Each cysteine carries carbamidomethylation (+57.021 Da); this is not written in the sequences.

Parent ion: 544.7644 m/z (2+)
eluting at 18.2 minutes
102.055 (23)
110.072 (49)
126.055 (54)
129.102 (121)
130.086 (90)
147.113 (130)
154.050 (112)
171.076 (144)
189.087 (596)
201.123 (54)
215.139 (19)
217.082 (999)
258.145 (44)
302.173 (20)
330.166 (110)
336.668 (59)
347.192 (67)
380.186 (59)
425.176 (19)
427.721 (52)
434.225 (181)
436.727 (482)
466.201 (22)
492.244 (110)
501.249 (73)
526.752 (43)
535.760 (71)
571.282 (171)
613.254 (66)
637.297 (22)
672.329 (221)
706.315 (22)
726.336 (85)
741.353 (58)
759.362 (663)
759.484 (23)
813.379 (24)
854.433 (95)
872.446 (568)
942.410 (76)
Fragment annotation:
147.113 → y1 +K
347.192 → y3 +AE
434.225 → y4 +S
571.282 → y5 +H
672.329 → y6 +T
336.668 → y6++
759.362 → y7 +S
380.186 → y7++
872.446 → y8 +L
436.727 → y8++
501.249 → y9++ +E
217.082 → b2 +SE
330.166 → b3 +L
813.379 → b8
942.410 → b9 +E
129.102 → y1-H2O
130.086 → y1-NH3
258.145 → y2-H2O
741.353 → y7-H2O
854.433 → y8-H2O
427.721 → y8-H2O++
492.244 → y9-H2O++
637.297 → b6-H2O
189.087 → a2
302.173 → a3
535.760 → p-H2O++
201.123 → int. LS
425.176 → int. HSAE
102.055 → immonium E
110.072 → immonium H
Rank 1: SELSTHSAEK, probability 99%
PTMs: none
Precursor error: -0.3 ppm
Intensity explained: 90%
From protein: Mucin, putative (BN1205_024730, B6KJG3)
Residues: 378-387
Precursor neutral mass: 1087.514 Da
Residues the ladder does not order: none

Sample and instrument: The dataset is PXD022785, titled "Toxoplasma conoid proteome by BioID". The analysed material came from Toxoplasma gondii RH. Recorded for this sample: strain: RH Δku80 TATi; material: tachyzoites; treatment: biotin; dose: 150 µM; time: 24 h; medium: ED1 medium in human foreskin fibroblasts; extract: streptavidin pulldown. Cleavage enzyme: trypsin. The peptides were measured on Q Exactive.